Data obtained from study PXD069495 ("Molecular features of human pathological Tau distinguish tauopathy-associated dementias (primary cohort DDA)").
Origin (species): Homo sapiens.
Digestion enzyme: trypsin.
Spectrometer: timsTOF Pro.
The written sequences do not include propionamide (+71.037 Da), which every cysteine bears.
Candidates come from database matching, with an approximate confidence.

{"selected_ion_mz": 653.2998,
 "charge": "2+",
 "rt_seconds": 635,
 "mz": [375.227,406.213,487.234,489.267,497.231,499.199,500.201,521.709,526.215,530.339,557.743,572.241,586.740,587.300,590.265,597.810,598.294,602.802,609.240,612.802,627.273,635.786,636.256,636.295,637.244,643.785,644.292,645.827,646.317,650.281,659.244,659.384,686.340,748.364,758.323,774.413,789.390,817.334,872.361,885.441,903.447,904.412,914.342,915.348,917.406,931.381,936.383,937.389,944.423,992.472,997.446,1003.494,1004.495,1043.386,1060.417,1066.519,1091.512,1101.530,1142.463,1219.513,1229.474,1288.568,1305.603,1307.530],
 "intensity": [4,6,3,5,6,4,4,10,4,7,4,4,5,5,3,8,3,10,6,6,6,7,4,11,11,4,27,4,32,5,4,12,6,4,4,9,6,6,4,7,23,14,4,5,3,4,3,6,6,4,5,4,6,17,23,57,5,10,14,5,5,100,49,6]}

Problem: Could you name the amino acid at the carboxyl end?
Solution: Lysine, written K.

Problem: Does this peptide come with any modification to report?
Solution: No.

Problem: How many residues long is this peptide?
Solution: It has 10 residues.

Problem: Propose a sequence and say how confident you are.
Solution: QCVDHYNEVK, very high, 99%

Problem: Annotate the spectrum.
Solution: precursor-H2O++ = 644.29, b8 = 1060.42, b8-NH3 = 1043.39, y7 = 904.41, b9-NH3 = 1142.46, b5-NH3 = 637.24, b8-H2O++ = 521.71, y6 = 789.39, b6 = 817.33, y4 = 489.27, y3 = 375.23, b7-NH3 = 914.34, b4-H2O = 499.20, b5-H2O = 636.26, b7 = 931.38, y8 = 1003.49

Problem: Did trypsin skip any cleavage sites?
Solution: Zero.

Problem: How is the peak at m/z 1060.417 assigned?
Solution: That peak, m/z 1060.417, is b8: the first 8 residues (QCVDHYNE), charge 1+.